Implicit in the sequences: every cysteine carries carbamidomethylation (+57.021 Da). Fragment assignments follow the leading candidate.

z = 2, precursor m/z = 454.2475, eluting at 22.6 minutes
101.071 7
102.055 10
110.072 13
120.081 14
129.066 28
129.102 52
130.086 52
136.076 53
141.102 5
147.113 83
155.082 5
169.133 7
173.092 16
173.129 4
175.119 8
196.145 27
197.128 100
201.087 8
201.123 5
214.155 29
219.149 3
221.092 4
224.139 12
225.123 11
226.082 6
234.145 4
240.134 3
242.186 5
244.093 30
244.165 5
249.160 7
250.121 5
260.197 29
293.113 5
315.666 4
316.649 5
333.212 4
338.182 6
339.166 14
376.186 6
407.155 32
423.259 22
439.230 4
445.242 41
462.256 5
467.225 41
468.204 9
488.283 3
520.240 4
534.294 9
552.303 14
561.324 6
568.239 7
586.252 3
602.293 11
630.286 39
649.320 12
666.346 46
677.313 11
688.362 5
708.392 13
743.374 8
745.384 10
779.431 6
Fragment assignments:
m/z 147.113: y1 +K
m/z 260.197: y2 +I
m/z 423.259: y3 +Y
m/z 552.303: y4 +E
m/z 666.346: y5 +N
m/z 779.431: y6 +I
m/z 129.102: y1-18
m/z 130.086: y1-17
m/z 242.186: y2-18
m/z 534.294: y4-18
m/z 649.320: y5-17
m/z 224.139: b2-18
m/z 225.123: b2-17
m/z 338.182: b3-18
m/z 339.166: b3-17
m/z 467.225: b4-18
m/z 468.204: b4-17
m/z 630.286: b5-18
m/z 743.374: b6-18
m/z 101.071: a1
m/z 214.155: a2
m/z 445.242: precursor-18(2+)
m/z 226.082: int(NE-18)
m/z 244.093: int(NE)
m/z 293.113: int(EY)
m/z 407.155: int(NEY)
m/z 520.240: int(INEY)
m/z 102.055: immonium E
m/z 136.076: immonium Y
Likeliest peptide: QINEYIK, confident, 99%
Modified residues: none
Formula: C41H66N10O13
Share of listed intensity explained: 65%
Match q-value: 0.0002
Residues whose order the peaks leave open: none

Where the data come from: Digestion protease: trypsin. The experiment used Q Exactive HF-X as its mass spectrometer.